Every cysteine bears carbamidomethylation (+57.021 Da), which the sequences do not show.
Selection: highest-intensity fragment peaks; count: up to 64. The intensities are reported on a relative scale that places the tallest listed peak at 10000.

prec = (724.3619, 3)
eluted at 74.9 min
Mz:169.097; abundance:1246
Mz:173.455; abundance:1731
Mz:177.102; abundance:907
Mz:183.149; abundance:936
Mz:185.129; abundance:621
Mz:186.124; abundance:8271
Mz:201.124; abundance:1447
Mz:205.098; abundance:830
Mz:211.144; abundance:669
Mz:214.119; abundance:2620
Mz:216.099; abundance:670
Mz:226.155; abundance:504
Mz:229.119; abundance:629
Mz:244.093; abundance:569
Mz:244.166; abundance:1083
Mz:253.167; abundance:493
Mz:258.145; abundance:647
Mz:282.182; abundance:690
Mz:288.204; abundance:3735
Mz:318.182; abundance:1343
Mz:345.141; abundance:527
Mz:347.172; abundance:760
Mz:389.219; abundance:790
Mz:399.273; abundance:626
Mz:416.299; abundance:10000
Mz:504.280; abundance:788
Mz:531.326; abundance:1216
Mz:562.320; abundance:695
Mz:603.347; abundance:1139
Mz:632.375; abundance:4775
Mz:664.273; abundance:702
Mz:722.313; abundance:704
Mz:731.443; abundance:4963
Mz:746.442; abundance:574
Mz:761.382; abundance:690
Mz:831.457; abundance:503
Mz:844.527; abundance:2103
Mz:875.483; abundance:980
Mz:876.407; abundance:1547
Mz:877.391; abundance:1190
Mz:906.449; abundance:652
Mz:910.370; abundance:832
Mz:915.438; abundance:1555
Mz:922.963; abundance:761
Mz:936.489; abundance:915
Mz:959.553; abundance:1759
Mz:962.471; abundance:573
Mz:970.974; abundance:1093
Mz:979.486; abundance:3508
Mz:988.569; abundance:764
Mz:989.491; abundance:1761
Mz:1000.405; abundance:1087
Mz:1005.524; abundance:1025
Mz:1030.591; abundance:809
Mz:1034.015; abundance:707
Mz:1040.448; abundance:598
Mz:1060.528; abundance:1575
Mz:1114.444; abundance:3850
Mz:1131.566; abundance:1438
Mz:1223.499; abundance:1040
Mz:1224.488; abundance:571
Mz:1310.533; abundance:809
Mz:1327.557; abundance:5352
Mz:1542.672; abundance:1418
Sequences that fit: {"NVNYDRDYTADIVTDIRK": "very high"}
PTMs: none; Explained intensity: 51%; Backbone bonds with an ion: 9 of 17; From protein: Proline--tRNA ligase (proS, Q8RIE2); Species: Fusobacterium nucleatum
Assigned peaks:
y3	416.299
y4	531.326
y5	632.375
y6	731.443
y7	844.527
y8	959.553
y9	1030.591
y16^2	979.486
b2	214.119
b8	1040.448
b11	1327.557
y3-NH3	399.273
y16-NH3^2	970.974
b11-NH3	1310.533
a2	186.124
int VT	201.124
int DI	229.119
Likely also present: GFIAALDQSGGSTPK, 2+, precursor 724.87. Ions: b2 205.098, y2 244.166, b3 318.182, b4 389.219, y8 761.382, y9 876.407, y10 989.491, y11 1060.528, y12 1131.566

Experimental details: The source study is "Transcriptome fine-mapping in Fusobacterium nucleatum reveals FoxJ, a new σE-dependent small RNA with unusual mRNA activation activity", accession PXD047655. Sample organism: Fusobacterium nucleatum subsp. nucleatum ATCC 23726. Proteolytic enzyme: trypsin. Run on Orbitrap Fusion, fragmented with HCD.